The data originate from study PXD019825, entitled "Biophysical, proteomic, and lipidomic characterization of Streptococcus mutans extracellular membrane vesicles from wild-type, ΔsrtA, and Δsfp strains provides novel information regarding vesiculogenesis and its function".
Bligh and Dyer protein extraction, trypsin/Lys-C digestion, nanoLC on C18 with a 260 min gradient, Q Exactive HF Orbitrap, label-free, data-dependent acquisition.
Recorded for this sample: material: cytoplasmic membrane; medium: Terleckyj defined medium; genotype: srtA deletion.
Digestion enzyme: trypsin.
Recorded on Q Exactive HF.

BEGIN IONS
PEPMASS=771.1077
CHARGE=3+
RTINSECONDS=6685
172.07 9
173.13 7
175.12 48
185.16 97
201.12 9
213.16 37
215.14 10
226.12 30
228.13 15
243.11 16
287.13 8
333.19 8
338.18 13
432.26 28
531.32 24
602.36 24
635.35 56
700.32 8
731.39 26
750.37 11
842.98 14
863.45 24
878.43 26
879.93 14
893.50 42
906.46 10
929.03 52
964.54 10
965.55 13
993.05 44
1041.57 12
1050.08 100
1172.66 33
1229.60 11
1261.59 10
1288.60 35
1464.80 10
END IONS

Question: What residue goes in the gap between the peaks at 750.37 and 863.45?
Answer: The peaks are 113.08 apart, matching leucine or isoleucine (L/I) with residue mass 113.08.

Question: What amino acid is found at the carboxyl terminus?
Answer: Arginine (R).

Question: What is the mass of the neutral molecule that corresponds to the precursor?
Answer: Mass (neutral) 2310.301 Da, computed as (m/z − 1.00728) × 3.

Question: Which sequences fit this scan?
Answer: VINGAATSLGRVPIVLDIFAER [0.99]

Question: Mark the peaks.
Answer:
| m/z | ion |
|---|---|
| 175.12 | y1 |
| 635.35 | y5 |
| 750.37 | y6 |
| 863.45 | y7 |
| 1172.66 | y10 |
| 842.98 | y15(2+) |
| 893.50 | y16(2+) |
| 929.03 | y17(2+) |
| 964.54 | y18(2+) |
| 993.05 | y19(2+) |
| 1050.08 | y20(2+) |
| 213.16 | b2 |
| 287.13 | y2-NH3 |
| 1041.57 | y20-NH3(2+) |
| 185.16 | a2 |
| 172.07 | NG internal |
| 228.13 | IN internal |
| 243.11 | NGA internal |

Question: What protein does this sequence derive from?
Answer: Formate acetyltransferase (pfl, Q59934), residues 263 to 284.

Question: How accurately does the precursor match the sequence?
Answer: The calculated m/z equals 771.1093; accordingly, the error equals -2.0 ppm.

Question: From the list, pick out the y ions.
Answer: y1, y5, y6, y7, y10, y15, y16, y17, y18, y19 and y20.

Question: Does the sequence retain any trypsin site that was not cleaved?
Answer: Yes, 1; the enzyme did not cut after R11.